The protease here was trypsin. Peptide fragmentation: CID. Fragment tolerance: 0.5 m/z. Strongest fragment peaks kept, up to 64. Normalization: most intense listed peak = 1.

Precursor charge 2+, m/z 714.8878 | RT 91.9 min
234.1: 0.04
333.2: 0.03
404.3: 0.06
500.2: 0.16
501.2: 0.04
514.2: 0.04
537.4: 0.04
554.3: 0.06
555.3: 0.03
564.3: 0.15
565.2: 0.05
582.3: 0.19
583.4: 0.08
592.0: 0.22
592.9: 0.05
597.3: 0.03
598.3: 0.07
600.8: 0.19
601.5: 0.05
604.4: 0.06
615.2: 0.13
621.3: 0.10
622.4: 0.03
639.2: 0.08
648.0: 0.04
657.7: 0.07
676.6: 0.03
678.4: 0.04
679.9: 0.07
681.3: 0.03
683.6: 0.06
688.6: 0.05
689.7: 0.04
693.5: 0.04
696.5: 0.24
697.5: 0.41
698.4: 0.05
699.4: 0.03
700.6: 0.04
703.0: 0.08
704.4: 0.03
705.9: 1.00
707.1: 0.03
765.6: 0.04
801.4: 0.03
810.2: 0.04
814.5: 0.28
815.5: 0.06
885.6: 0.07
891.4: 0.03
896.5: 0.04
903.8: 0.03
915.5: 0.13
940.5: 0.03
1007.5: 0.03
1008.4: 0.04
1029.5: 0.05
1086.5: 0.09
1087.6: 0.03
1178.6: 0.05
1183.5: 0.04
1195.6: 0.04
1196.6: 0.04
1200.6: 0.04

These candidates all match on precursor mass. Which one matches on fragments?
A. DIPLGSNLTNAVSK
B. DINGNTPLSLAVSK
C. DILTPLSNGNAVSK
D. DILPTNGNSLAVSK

Candidate B.

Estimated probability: 99%
Fragment ions: {"234.1": "y2", "333.2": "y3", "404.3": "y4", "514.2": "b5", "592.0": "y12-H2O++", "597.3": "b6-H2O", "598.3": "b6-NH3", "600.8": "y12++", "604.4": "y6", "615.2": "b6", "705.9": "parent-H2O++", "814.5": "y8", "815.5": "y8 iso1", "915.5": "y9", "1007.5": "b10-H2O", "1008.4": "b10-NH3", "1086.5": "y11", "1087.6": "y11 iso1", "1178.6": "b12-NH3", "1183.5": "y12-NH3", "1195.6": "b12", "1196.6": "b12 iso1", "1200.6": "y12"}